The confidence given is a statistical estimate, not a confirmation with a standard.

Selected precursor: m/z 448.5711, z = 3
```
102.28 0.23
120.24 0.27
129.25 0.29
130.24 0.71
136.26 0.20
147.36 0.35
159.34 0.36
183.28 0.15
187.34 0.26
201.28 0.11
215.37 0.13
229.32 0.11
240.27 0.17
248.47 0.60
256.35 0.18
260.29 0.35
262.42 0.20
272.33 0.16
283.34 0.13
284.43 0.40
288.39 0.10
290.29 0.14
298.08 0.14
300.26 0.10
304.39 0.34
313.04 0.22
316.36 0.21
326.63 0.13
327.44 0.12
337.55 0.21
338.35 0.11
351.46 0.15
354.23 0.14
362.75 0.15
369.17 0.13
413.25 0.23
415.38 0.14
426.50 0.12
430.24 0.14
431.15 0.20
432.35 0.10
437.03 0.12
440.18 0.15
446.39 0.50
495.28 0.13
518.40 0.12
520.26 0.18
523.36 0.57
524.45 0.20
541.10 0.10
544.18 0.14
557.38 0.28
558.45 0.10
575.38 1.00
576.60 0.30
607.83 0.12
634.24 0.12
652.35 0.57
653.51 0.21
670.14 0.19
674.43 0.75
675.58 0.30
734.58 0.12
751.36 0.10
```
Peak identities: 147.36 y1 +K | 260.29 y2 +L | 446.39 y3 +W | 575.38 y4 +E | 288.39 y4++ | 674.43 y5 +V | 495.28 y7++ +WE | 607.83 y9++ +KP | 557.38 y4-H2O | 523.36 b4-H2O | 652.35 b5-H2O | 159.34 immonium W | 524.45 b4-H2O isotope | 558.45 y4-H2O isotope | 653.51 b5-H2O isotope | 675.58 y5 isotope
Suggested sequence: EKPWEVEWLK
Probability: 99%
Formula: C65H94N14O17
Monoisotopic mass: 1342.6921 Da
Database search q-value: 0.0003
Stretches of unproven order: K2-P3, W4-E5

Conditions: The sample was taken from Mus musculus. Recorded for this sample: material: retina; genotype: RhoP23H/WT heterozygous; health: retinitis pigmentosa model (autosomal dominant). The enzyme used for digestion was trypsin. Spectra were recorded on Orbitrap Fusion Lumos using HCD fragmentation. Expect fragment mass errors of up to 0.5 m/z.